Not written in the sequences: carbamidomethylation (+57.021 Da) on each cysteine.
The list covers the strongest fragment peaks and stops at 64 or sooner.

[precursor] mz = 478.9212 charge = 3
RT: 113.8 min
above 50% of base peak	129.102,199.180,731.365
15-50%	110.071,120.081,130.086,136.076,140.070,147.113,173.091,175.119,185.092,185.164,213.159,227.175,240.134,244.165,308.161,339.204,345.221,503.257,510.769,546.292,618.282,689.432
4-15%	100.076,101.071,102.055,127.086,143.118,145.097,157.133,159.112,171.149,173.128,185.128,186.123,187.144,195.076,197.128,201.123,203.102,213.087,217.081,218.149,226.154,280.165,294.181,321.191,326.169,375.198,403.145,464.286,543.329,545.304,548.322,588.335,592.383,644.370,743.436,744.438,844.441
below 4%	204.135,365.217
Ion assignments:
y(1) +K 147.113
y(2) +F 294.181
y(3) +A 365.217
y(4) +V 464.286
y(5) +K 592.383
y(6) +P 689.432
y(6)^2 345.221
y(9)^2 +TDD 510.769
y(10)^2 +A 546.292
y(1)-H2O 129.102
y(1)-NH3 130.086
b(2)-H2O 213.087
b(3)-H2O 326.169
a(1) 102.055
a(2) 203.102
int ATDD 403.145
int PKVAF 543.329
F immonium 120.081
Candidate: ETIATDDPKVAFK - 99%
Chemical formula: C64H103N15O22; Monoisotopic mass: 1433.7402 Da; Precursor error: +1.1 ppm; Bonds covered: 8 of 12; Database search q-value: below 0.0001; Protein: Malate dehydrogenase (TRIADDRAFT_63987, B3S0L5); Observed mass: 1433.742 Da

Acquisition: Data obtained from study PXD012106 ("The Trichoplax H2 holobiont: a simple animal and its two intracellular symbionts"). Sample source (organism): Trichoplax sp. H2. Recorded for this sample: material: whole animals. For digestion, trypsin was used. Instrument and fragmentation method: Q Exactive, HCD.